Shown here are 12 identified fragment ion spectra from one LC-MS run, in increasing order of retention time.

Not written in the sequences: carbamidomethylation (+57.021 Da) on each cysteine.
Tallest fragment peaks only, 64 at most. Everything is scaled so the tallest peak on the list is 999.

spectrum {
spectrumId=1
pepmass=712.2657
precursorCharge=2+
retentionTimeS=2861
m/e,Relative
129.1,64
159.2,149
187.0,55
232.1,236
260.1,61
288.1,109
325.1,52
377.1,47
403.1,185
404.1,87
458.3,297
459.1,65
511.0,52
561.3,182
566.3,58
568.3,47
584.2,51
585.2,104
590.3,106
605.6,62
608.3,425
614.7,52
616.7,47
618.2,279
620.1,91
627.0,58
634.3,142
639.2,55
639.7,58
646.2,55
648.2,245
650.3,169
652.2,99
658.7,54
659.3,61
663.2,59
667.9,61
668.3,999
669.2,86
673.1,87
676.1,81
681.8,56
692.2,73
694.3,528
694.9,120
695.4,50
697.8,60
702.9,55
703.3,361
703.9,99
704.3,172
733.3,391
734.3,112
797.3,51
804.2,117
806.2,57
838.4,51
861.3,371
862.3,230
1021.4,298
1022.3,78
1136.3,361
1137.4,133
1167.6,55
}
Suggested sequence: TGEDCGADCPEGR
Probability correct: 99%
Fragment ions:
- 159.2: b2
- 232.1: y2
- 260.1: a3
- 288.1: b3
- 403.1: b4
- 458.3: y4
- 459.1: y4 M+1
- 618.2: y5
- 620.1: b6
- 663.2: a7
- 673.1: b7-18
- 703.3: prec-18^2
- 733.3: y6
- 734.3: y6 M+1
- 804.2: y7
- 806.2: b8
- 861.3: y8
- 862.3: y8 M+1
- 1021.4: y9
- 1022.3: y9 M+1
- 1136.3: y10
- 1137.4: y10 M+1

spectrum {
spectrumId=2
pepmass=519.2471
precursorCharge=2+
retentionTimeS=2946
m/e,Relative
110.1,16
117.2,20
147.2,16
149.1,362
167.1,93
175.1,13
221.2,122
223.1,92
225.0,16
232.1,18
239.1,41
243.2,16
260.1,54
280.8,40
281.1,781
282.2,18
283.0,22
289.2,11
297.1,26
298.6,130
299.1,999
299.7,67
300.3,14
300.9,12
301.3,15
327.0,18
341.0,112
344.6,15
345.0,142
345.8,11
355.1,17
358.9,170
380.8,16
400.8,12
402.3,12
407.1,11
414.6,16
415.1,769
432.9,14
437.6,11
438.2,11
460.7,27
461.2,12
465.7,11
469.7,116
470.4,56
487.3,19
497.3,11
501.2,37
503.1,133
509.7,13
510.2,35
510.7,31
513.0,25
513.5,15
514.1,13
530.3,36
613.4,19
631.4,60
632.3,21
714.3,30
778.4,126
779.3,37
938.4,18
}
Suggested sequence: VCM(ox)TGALNR
Probability correct: 90%
Fragment ions:
- 260.1: b2
- 460.7: y8-18^2
- 469.7: y8^2
- 510.2: prec-18^2
- 530.3: y5
- 631.4: y6
- 632.3: y6 M+1
- 778.4: y7
- 779.3: y7 M+1

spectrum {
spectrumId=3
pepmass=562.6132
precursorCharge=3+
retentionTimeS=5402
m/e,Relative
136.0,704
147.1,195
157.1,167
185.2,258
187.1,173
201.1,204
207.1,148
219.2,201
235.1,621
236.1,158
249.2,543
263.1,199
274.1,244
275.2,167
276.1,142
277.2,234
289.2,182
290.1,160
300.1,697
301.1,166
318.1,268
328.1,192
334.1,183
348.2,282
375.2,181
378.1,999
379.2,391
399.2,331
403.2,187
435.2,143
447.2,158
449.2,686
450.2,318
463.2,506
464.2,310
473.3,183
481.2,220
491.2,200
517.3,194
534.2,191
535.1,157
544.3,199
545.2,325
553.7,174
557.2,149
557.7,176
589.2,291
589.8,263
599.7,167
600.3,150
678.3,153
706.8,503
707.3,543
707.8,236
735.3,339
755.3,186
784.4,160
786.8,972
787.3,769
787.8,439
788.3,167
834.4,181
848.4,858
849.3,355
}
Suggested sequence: ICDVYNSVM(ox)DVVKK
Probability correct: 90%
Fragment ions:
- 136.0: imm(Y)
- 147.1: y1
- 274.1: b2
- 473.3: y4
- 599.7: y10^2
- 707.3: y12^2
- 735.3: y6
- 786.8: y13^2
- 834.4: y7 or b7-18

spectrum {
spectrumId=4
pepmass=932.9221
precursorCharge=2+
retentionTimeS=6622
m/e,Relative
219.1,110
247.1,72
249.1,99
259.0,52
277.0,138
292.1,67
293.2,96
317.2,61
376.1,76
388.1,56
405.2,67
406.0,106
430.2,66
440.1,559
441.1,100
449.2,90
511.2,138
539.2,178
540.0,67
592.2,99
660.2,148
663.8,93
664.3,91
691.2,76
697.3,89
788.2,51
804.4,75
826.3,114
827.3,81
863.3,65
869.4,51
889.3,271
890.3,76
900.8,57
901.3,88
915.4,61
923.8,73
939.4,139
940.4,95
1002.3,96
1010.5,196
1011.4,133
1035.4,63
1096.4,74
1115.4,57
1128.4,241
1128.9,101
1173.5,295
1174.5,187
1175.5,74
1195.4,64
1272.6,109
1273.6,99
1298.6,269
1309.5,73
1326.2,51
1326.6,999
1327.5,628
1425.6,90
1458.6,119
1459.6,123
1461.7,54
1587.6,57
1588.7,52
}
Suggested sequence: YEM(ox)VPNLITQHCACI
Probability correct: 99%
Fragment ions:
- 292.1: y2
- 293.2: b2
- 440.1: b3
- 441.1: b3 M+1
- 511.2: a4
- 539.2: b4
- 540.0: b4 M+1
- 660.2: y5
- 663.8: y11^2
- 788.2: y6
- 863.3: b7
- 889.3: y7
- 890.3: y7 M+1
- 923.8: prec-18^2
- 1002.3: y8
- 1115.4: y9
- 1309.5: y11-17
- 1326.6: y11
- 1327.5: y11 M+1
- 1425.6: y12

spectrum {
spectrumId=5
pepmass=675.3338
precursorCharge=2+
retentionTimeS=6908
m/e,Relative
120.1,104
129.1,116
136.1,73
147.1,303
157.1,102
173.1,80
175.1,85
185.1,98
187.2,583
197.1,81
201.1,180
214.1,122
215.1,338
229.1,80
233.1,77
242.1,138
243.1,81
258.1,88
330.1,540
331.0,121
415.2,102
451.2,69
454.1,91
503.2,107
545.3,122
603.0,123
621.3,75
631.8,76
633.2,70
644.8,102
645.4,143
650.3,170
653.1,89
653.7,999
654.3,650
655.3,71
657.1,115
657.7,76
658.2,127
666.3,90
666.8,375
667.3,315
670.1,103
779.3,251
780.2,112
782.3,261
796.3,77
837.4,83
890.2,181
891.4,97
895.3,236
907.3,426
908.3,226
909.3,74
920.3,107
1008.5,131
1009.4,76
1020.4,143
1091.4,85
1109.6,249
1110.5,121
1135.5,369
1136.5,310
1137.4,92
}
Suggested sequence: DVDIQEFNLEK
Probability correct: 99%
Fragment ions:
- 120.1: imm(F)
- 129.1: y1-18
- 147.1: y1
- 187.2: a2
- 215.1: b2
- 258.1: y2-18
- 330.1: b3
- 415.2: a4
- 454.1: y7^2
- 503.2: y4
- 633.2: y5-17
- 650.3: y5
- 666.3: prec-18^2
- 667.3: prec-17^2
- 779.3: y6
- 780.2: y6 M+1
- 907.3: y7
- 908.3: y7 M+1
- 1020.4: y8
- 1135.5: y9
- 1136.5: y9 M+1

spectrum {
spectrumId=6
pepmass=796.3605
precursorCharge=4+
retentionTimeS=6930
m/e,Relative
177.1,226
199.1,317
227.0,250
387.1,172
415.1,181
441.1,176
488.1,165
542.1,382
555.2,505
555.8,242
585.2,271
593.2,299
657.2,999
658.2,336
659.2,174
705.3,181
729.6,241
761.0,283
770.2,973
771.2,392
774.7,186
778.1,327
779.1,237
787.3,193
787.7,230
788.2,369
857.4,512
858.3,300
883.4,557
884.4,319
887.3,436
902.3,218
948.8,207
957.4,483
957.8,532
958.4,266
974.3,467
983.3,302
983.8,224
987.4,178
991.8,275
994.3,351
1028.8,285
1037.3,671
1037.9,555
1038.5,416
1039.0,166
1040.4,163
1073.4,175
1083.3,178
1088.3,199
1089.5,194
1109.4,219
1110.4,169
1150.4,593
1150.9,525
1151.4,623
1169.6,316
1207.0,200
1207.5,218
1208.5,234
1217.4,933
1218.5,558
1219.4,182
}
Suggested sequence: GFSEEHNTWEPEKNLDCPELISEFM(ox)K
Probability correct: 90%
Fragment ions:
- 177.1: a2
- 441.1: y3
- 555.2: y9^2
- 657.2: y5
- 658.2: y5 M+1
- 761.0: y18^3
- 770.2: y6
- 771.2: y6 M+1
- 883.4: y7
- 884.4: y7 M+1
- 902.3: b8
- 957.8: b16^2
- 983.3: y16^2
- 1037.3: b17^2
- 1088.3: b9
- 1109.4: y9
- 1110.4: y9 M+1
- 1150.4: b19^2
- 1207.5: b20^2
- 1217.4: b10
- 1218.5: b10 M+1

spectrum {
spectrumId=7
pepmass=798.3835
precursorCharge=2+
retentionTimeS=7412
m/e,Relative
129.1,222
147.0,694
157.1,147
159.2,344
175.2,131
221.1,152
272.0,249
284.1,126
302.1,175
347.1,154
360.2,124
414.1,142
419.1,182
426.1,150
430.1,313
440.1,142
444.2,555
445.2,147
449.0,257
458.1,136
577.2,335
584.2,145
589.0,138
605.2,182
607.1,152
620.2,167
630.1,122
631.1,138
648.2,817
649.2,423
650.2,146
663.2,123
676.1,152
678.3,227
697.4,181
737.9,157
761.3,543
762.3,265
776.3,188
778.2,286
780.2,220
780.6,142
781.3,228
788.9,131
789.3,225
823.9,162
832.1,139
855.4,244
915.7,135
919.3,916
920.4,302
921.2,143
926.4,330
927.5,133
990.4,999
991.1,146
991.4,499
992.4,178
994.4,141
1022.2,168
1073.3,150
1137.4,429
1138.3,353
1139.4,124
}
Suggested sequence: GVDWFASAIGM(ox)PAEK picked at isotope +1
Probability correct: 90%
Fragment ions:
- 129.1: a2 or y1-18
- 147.0: y1
- 157.1: b2
- 159.2: imm(W)
- 272.0: b3
- 347.1: y3
- 430.1: a4
- 440.1: b4-18
- 444.2: y4
- 445.2: y4 M+1
- 458.1: b4
- 577.2: a5
- 605.2: b5
- 648.2: y6
- 649.2: y6 M+1
- 676.1: b6
- 761.3: y7
- 762.3: y7 M+1
- 788.9: prec-18^2
- 919.3: y9
- 920.4: y9 M+1
- 990.4: y10
- 1137.4: y11
- 1138.3: y11 M+1

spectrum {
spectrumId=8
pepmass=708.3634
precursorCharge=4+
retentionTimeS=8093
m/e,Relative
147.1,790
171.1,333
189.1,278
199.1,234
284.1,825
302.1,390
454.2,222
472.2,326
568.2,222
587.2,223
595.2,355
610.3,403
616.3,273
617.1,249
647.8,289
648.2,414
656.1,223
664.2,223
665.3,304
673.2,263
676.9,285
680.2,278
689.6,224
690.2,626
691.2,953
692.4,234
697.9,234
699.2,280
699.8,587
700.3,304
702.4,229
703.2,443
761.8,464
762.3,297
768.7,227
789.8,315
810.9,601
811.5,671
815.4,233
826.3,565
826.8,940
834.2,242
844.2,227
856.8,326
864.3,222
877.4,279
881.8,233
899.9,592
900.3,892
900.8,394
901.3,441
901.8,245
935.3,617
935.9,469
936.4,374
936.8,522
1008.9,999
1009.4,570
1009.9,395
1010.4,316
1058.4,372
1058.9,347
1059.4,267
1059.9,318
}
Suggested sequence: STLVAGSVVM(ox)AFEEVCPDRIDLIHR
Probability correct: 99%
Fragment ions:
- 189.1: b2
- 302.1: b3
- 454.2: b5-18
- 472.2: b5
- 616.3: b7
- 647.8: y10^2
- 673.2: y16^3
- 761.8: y12^2
- 810.9: y21^3
- 826.8: y13^2
- 881.8: y23^3
- 900.3: y14^2
- 935.3: y15^2
- 1008.9: y16^2
- 1058.4: y17^2

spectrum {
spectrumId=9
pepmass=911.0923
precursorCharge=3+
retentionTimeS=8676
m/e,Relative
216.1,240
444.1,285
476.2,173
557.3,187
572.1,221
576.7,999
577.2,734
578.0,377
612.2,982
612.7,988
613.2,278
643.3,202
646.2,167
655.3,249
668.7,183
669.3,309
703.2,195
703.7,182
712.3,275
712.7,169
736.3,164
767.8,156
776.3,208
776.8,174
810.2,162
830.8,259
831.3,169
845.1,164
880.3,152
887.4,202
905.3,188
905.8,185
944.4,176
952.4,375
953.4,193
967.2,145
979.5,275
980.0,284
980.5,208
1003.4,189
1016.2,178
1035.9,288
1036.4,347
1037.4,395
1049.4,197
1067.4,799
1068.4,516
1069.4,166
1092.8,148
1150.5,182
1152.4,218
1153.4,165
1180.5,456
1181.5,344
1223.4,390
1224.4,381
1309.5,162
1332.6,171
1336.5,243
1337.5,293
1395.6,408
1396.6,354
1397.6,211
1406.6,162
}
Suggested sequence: (pyro)-QYSHHSSVQDAISQLDSELM(ox)DITK
Probability correct: 90%
Fragment ions:
- 476.2: y4
- 576.7: b10^2
- 612.7: b11^2
- 669.3: b12^2
- 703.2: b13-18^2
- 712.3: b13^2
- 736.3: y6
- 767.8: b14-17^2 or b14-18^2
- 776.3: b14^2
- 810.2: b7
- 905.3: prec-18^3
- 952.4: y8
- 953.4: y8 M+1
- 1037.4: b9
- 1049.4: y9-18
- 1067.4: y9
- 1068.4: y9 M+1
- 1152.4: b10
- 1153.4: b10 M+1
- 1180.5: y10
- 1181.5: y10 M+1
- 1223.4: b11
- 1336.5: b12
- 1395.6: y12
- 1396.6: y12 M+1
- 1406.6: b13-17

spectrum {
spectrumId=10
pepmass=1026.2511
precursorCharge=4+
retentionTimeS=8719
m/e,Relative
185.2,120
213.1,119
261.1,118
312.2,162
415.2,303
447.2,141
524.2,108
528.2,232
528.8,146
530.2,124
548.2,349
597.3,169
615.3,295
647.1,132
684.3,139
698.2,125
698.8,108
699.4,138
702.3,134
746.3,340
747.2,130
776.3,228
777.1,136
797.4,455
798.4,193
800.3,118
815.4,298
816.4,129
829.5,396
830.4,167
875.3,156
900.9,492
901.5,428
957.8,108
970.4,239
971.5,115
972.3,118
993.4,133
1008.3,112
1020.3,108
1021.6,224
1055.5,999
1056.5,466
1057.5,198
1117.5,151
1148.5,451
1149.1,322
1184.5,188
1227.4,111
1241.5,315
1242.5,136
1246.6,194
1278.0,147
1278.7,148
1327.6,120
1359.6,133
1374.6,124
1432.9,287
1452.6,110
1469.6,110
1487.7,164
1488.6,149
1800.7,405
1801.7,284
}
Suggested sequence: VTPVFASIPSDM(ox)TVEVGTNVQLPCSSQGEPEPAITWNK
Probability correct: 90%
Fragment ions:
- 261.1: y2
- 415.2: y7^2
- 447.2: y3
- 528.2: y9^2
- 530.2: y4-18
- 548.2: y4
- 597.3: b6-18
- 615.3: b6
- 684.3: b7-18
- 702.3: b7
- 797.4: b8-18
- 798.4: b8-18 M+1
- 815.4: b8
- 816.4: b8 M+1
- 829.5: y7
- 830.4: y7 M+1
- 900.9: y16^2
- 972.3: b19-18^2
- 1055.5: y9
- 1056.5: y9 M+1
- 1184.5: y10
- 1241.5: y11
- 1242.5: y11 M+1
- 1800.7: y16
- 1801.7: y16 M+1

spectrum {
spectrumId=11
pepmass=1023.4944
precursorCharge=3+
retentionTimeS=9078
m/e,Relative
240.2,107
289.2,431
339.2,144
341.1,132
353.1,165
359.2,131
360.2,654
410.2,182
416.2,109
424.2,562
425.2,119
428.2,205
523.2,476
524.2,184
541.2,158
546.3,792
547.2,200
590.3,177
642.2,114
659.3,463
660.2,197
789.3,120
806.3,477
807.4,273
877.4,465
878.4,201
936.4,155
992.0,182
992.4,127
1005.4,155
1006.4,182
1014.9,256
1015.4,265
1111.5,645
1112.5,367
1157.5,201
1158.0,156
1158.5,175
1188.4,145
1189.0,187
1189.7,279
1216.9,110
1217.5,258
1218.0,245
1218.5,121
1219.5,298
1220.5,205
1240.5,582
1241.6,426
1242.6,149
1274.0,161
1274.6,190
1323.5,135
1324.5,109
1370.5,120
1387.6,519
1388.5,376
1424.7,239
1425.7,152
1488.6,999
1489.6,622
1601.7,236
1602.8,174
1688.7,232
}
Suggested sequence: (ac)-AAPAAVLGPSALGQSGPGSM(ox)APWCSVSSGPSR
Probability correct: 90%
Fragment ions:
- 341.1: y3-18
- 353.1: b4
- 359.2: y3
- 416.2: y4
- 424.2: b5
- 425.2: b5 M+1
- 523.2: b6
- 524.2: b6 M+1
- 590.3: y6
- 877.4: b10
- 878.4: b10 M+1
- 936.4: y9
- 1189.0: y24^2
- 1217.5: y25^2
- 1219.5: y11
- 1220.5: y11 M+1
- 1240.5: b26^2
- 1274.0: y26^2
- 1274.6: b27-18^2
- 1323.5: y27^2

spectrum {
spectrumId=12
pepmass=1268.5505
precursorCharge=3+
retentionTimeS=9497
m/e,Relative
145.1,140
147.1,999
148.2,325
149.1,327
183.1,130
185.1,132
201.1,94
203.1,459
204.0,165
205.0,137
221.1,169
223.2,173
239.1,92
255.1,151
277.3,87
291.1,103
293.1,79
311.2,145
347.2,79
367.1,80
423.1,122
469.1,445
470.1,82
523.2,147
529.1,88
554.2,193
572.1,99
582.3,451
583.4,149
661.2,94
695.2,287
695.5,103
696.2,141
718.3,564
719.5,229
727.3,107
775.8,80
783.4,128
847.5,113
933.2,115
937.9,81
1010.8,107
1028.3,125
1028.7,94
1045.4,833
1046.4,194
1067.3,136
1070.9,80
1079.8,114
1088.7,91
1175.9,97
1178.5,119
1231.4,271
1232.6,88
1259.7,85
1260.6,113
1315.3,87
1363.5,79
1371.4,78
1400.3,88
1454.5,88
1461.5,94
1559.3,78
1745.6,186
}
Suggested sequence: (pyro)-QLEDILSTYCVDNNQGGPAEEGAQGEPTEPEDTEK
Probability correct: 90%
Fragment ions:
- 147.1: y1
- 311.2: y5^2
- 469.1: b4
- 470.1: b4 M+1
- 523.2: y9^2
- 554.2: a5
- 582.3: b5
- 583.4: b5 M+1
- 695.2: b6
- 718.3: y6
- 1045.4: y9
- 1178.5: a10 or b22-18^2
- 1231.4: y11
- 1232.6: y11 M+1
- 1461.5: y27^2
- 1745.6: y16

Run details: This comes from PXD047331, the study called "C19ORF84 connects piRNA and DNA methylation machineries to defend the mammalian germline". Organism: Mus musculus. The peptides come from proteins digested with trypsin. Tandem mass spectra were obtained on Orbitrap Fusion Lumos by means of HCD fragmentation. MS2 resolution: low (0.5 m/z tolerance).